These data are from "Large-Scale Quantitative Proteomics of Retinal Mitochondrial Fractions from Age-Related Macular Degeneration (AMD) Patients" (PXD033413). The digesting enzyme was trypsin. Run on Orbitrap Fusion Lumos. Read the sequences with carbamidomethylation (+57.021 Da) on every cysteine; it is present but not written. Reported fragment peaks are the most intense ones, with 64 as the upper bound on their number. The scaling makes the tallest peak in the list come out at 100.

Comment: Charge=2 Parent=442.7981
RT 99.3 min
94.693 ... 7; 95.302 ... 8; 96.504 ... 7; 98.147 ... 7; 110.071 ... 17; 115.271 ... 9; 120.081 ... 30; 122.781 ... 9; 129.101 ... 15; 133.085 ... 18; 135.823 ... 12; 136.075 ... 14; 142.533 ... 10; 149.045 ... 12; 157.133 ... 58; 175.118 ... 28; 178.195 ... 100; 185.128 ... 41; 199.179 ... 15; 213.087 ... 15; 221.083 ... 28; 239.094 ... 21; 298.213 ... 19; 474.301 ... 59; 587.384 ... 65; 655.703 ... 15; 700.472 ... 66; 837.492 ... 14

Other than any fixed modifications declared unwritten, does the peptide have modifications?
No, none.

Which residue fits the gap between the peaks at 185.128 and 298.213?
The residue mass of leucine or isoleucine (L/I) is 113.084, which matches the gap of 113.085.

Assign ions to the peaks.
175.118 -> y1 +R | 474.301 -> y4 +SVL | 587.384 -> y5 +L | 700.472 -> y6 +L | 185.128 -> b2 +AL | 298.213 -> b3 +L | 157.133 -> a2

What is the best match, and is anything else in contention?
ALLLSVLR
Assignment confidence: very high
Could also be: none in contention